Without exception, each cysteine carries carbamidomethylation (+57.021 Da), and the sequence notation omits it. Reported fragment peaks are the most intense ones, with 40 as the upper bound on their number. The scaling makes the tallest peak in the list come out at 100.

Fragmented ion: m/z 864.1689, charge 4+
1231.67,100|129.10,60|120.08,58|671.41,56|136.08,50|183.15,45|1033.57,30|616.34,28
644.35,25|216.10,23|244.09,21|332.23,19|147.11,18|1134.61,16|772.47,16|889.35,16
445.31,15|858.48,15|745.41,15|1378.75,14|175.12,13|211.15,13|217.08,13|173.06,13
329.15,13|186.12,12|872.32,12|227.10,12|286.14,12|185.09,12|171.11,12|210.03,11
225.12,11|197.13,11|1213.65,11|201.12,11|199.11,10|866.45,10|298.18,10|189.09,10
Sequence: GDASTENDVLTNPISEETTTFPTGGFTPEIGKK
Confidence: probable
Modified residues: none | Formula: C149H233N37O57 | Explained intensity: 79% | Protein: Sperm equatorial segment protein 1 (SPESP1, Q6UW49) | Position in protein: 81-113 | Organism: Homo sapiens | Measured neutral mass: 3452.646 Da
Peaks accounted for:
y1: 147.11
y3: 332.23
y4: 445.31
y6: 671.41
y7: 772.47
y10: 1033.57
y11: 1134.61
y12: 1231.67
y12++: 616.34
y13: 1378.75
b2: 173.06
b3: 244.09
b9: 889.35
y1-H2O: 129.10
y12-H2O: 1213.65
b9-NH3: 872.32
a3: 216.10
internal IG: 171.11
internal PI-CO: 183.15
internal GK: 186.12
internal ST: 189.09
internal PT: 199.11
internal IS: 201.12
internal PI: 211.15
internal SE: 217.08
internal PE: 227.10
internal PIS: 298.18
internal NDV: 329.15
Imm-F: 120.08

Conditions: Species sampled: Homo sapiens. MS/MS fragmentation: HCD.